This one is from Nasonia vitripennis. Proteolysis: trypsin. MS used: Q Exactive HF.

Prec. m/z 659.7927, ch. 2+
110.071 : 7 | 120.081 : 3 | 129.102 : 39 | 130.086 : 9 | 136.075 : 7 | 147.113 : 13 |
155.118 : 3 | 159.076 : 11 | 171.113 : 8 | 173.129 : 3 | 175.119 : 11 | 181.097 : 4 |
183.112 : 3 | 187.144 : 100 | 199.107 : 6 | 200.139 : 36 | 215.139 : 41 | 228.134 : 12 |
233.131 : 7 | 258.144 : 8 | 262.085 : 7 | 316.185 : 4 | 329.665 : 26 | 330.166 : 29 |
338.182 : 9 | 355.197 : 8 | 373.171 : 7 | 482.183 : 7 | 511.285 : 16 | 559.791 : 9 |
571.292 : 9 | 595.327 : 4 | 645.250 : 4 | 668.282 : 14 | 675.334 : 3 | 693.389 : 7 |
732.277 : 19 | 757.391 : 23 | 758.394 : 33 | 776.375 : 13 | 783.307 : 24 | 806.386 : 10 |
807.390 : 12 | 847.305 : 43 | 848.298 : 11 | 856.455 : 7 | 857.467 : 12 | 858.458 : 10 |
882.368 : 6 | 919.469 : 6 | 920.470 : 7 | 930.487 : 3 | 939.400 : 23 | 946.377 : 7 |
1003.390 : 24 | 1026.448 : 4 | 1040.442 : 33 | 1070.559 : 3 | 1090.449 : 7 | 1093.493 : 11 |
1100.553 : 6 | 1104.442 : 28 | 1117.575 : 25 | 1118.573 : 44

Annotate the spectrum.
immonium Y (136.075), y1 (175.119), a2 (187.144), b2 (215.139), internal-TGV (258.144), b3 (316.185), b4-H2O (355.197), internal-TGVD (373.171), y3 (482.183), y4 (645.250), y5-CH4SO (668.282), y5 (732.277), y6-CH4SO (783.307), y6 (847.305), y8-CH4SO (939.400), y7 (946.377), y8 (1003.390), y9-CH4SO (1040.442), y9 (1104.442)

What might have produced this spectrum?
1. TLTGVDSYC(cam)M(ox)R 99%
Probably mixed in: KGEPVM(ox)VVPTISDEEAKK [z=3] - y1 (147.113), b5 (511.285), b7 (757.391), y7 (806.386), b8 (856.455), y8 (919.469), y10 (1117.575)